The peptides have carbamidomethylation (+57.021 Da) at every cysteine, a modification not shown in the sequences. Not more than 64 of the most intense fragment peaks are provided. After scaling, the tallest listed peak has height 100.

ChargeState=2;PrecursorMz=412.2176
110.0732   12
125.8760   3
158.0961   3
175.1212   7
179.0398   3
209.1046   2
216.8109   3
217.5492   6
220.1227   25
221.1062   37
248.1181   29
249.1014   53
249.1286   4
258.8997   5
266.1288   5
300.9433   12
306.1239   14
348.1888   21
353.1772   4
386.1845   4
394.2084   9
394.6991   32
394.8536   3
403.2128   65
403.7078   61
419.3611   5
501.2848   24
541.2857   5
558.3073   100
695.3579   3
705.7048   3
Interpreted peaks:
175.1212 → y1 +R
501.2848 → y4 +PTQ
558.3073 → y5 +G
348.1888 → y6++ +H
266.1288 → b2 +QH
158.0961 → y1-NH3
541.2857 → y5-NH3
248.1181 → b2-H2O
249.1014 → b2-NH3
306.1239 → b3-NH3
403.2128 → prec-H2O++
403.7078 → prec-NH3++
110.0732 → imm(H)
Ranked matches:
- QHGPTQR	98%
Formula: C33H54N14O11 | Theoretical neutral mass: 822.4096 Da | Precursor error: +13.3 ppm | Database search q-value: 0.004 | Precursor neutral mass: 822.421 Da | Cleavage: one end was not made by the enzyme | Order not fixed by the main ion series: P4-Q6

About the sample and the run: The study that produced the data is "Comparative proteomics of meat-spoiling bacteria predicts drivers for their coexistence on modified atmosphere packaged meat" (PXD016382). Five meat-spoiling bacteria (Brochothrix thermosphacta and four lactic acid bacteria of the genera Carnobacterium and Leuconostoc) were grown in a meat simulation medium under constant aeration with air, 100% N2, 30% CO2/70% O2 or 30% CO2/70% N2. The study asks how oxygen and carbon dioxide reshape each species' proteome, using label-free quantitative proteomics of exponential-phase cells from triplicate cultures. Experimental condition: material: bacterial cells; medium: meat simulation medium; time: exponential growth phase. Digestion: trypsin. Run on Q Exactive HF-X, fragmented with HCD.